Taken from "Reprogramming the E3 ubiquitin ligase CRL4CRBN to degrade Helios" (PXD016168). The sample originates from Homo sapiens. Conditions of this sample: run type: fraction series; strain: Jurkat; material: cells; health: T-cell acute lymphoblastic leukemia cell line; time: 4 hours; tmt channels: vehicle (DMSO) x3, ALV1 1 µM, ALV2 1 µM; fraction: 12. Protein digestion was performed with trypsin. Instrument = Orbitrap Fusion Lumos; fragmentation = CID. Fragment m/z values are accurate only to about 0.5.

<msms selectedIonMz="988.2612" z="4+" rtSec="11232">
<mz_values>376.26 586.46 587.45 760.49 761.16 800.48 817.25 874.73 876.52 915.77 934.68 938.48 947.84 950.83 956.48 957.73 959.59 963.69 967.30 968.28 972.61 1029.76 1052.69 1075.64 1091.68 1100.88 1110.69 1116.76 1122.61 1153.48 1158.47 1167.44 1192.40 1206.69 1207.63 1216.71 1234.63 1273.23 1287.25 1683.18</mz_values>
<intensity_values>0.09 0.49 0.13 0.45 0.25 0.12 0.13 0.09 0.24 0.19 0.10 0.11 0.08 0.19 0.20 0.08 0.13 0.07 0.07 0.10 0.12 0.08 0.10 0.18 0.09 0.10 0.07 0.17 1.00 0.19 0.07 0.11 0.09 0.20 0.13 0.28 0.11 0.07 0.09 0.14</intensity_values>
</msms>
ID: (tmt)-GQYQGLSQDPNS(fo)LSNLDQDLPNNMIHQVPIK(tmt)
Estimated confidence: outside chance, 20%
Not ruled out: (tmt)-GQYQGLSQDPNSLS(fo)NLDQDLPNNMIHQVPIK(tmt) (outside chance, 15%)
Localization is not certain.
Peaks accounted for (first sequence): y(1) = 376.26; y(3) = 586.46; y(6) = 950.83; y(11)²⁺ = 760.49; y(12)²⁺ = 817.25; y(13)²⁺ = 874.73; y(14)²⁺ = 938.48; y(16)²⁺ = 1052.69; y(18)²⁺ = 1153.48; b(6) = 876.52; b(7) = 963.69; b(8) = 1091.68; b(9) = 1206.69; b(28)²⁺ = 1683.18; y(17)-H2O²⁺ = 1100.88; y(23)-H2O³⁺ = 947.84; y(3) iso1 = 587.45; b(9) iso1 = 1207.63